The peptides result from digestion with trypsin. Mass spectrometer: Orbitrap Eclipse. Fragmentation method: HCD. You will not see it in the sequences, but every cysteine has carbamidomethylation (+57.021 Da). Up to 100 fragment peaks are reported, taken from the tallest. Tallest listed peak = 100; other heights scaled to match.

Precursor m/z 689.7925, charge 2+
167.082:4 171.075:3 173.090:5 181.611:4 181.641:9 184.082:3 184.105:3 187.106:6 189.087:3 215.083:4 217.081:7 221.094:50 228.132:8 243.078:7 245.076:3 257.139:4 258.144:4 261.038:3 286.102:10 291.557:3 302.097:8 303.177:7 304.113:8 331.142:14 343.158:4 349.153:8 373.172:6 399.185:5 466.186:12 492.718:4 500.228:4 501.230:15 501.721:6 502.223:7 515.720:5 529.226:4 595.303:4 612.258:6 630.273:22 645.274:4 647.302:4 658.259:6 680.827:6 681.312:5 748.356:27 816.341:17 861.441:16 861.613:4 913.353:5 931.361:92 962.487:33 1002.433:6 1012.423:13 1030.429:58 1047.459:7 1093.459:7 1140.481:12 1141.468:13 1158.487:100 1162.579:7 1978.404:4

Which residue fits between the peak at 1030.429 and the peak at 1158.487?
Gap of 128.058 observed, consistent with residue mass 128.059 for glutamine (Q).

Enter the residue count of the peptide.
A total of 13 residues.

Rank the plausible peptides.
* KEDGAEGEDVQMA (99%)

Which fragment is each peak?
221.09,y2
349.15,y3
258.14,b2
373.17,b3
501.23,b5
630.27,b6
816.34,b8
931.36,b9
466.19,b9 2+
1030.43,b10
515.72,b10 2+
1158.49,b11
645.27,b12 2+
331.14,y3-H2O
612.26,b6-H2O
913.35,b9-H2O
1012.42,b10-H2O
1140.48,b11-H2O
1141.47,b11-NH3
1002.43,a10
217.08,int(ED-CO)
228.13,int(VQ)
245.08,int(ED)
302.10,int(EDG)
343.16,int(DVQ)

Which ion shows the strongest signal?
Ion b11 is the peak at m/z 1158.487: the first 11 residues (KEDGAEGEDVQ), charge 1+.

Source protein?
FACT complex subunit POB3 (POB3, Q04636), residues 202 to 214.

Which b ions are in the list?
b2, b3, b5, b6, b8, b9, b10, b11 and b12.